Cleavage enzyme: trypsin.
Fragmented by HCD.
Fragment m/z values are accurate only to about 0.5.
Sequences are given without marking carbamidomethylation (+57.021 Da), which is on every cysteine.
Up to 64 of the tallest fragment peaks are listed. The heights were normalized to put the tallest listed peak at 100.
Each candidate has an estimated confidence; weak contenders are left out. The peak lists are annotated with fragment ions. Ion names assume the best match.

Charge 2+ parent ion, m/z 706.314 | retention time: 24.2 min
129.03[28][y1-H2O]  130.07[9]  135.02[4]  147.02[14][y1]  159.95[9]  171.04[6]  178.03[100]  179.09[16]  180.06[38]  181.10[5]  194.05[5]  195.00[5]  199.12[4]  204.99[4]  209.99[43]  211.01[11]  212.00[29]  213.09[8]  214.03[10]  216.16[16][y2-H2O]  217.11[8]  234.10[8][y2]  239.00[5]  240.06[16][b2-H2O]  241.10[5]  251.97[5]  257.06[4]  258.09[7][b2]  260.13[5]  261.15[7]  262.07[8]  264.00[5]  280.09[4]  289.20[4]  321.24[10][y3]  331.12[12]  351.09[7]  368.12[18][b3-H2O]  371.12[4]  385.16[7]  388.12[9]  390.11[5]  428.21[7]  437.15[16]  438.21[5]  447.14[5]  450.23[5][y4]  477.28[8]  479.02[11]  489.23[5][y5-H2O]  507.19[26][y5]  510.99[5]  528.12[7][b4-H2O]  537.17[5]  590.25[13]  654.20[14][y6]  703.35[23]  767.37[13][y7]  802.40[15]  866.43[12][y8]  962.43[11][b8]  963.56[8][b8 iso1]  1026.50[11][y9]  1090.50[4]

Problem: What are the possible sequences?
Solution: EQQCVIM(+15.99)GESSK
Reliability: high, 99%
Not ruled out: none

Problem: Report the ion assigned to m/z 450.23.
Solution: Ion: y4. m/z: 450.23. Corresponds to the last 4 residues (ESSK), charge 1+.

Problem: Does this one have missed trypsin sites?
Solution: No missed sites.

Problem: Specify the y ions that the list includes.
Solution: y1, y2, y3, y4, y5, y6, y7, y8 and y9.

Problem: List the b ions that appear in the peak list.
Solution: b2 and b8.